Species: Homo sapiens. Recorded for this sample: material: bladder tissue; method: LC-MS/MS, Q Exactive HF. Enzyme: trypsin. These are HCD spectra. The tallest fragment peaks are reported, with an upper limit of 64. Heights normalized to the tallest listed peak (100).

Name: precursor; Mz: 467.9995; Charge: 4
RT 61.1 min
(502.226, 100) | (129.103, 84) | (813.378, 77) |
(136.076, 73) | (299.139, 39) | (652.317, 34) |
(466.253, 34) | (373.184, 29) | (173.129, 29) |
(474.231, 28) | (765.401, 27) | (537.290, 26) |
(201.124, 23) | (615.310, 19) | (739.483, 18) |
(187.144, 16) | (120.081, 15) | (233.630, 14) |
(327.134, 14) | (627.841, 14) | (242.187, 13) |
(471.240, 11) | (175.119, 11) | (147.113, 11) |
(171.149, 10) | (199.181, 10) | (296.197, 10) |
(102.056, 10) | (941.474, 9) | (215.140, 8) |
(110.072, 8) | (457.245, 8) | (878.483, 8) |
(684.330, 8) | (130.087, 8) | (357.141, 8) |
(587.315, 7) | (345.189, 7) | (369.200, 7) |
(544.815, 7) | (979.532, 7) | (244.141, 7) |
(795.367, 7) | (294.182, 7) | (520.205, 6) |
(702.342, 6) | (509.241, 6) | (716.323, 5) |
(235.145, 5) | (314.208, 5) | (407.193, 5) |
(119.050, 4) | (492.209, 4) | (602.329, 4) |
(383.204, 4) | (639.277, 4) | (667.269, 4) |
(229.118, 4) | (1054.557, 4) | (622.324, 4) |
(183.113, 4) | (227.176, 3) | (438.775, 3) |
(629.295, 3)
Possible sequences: {"RSEELSLLKPSGDYFK": "very high"}
Calculated monoisotopic mass: 1867.9680 Da
Share of listed intensity explained: 67%
Stretches of unproven order: R1-S2, G12-D13
Ion assignments:
(502.226, 100) b4 | (129.103, 84) y1-H2O | (813.378, 77) y7 |
(136.076, 73) imm. Y | (299.139, 39) ? | (652.317, 34) ? |
(466.253, 34) ? | (373.184, 29) b3 | (173.129, 29) int(LS-CO) |
(474.231, 28) a4 | (765.401, 27) ? | (537.290, 26) ? |
(201.124, 23) int(LS) | (615.310, 19) b5 | (739.483, 18) ? |
(187.144, 16) ? | (120.081, 15) imm. F | (233.630, 14) ? |
(327.134, 14) ? | (627.841, 14) y11++ | (242.187, 13) int(LK) |
(471.240, 11) y8++ | (175.119, 11) ? | (147.113, 11) y1 |
(171.149, 10) ? | (199.181, 10) int(LL-CO) | (296.197, 10) int(LSL-H2O) |
(102.056, 10) imm. E | (941.474, 9) y8 | (215.140, 8) ? |
(110.072, 8) ? | (457.245, 8) y3 | (878.483, 8) ? |
(684.330, 8) b6-H2O | (130.087, 8) y1-NH3 | (357.141, 8) int(PSGD) |
(587.315, 7) a5 | (345.189, 7) a3 | (369.200, 7) ? |
(544.815, 7) ? | (979.532, 7) ? | (244.141, 7) b2 |
(795.367, 7) y7-H2O | (294.182, 7) y2 | (520.205, 6) int(PSGDY) |
(702.342, 6) b6 | (509.241, 6) ? | (716.323, 5) y6 |
(235.145, 5) ? | (314.208, 5) int(LSL) | (407.193, 5) y7++ |
(119.050, 4) ? | (492.209, 4) ? | (602.329, 4) ? |
(383.204, 4) ? | (639.277, 4) ? | (667.269, 4) int(PSGDYF) |
(229.118, 4) ? | (1054.557, 4) y9 | (622.324, 4) ? |
(183.113, 4) int(LS-H2O) | (227.176, 3) int(LL) | (438.775, 3) ? |
(629.295, 3) y5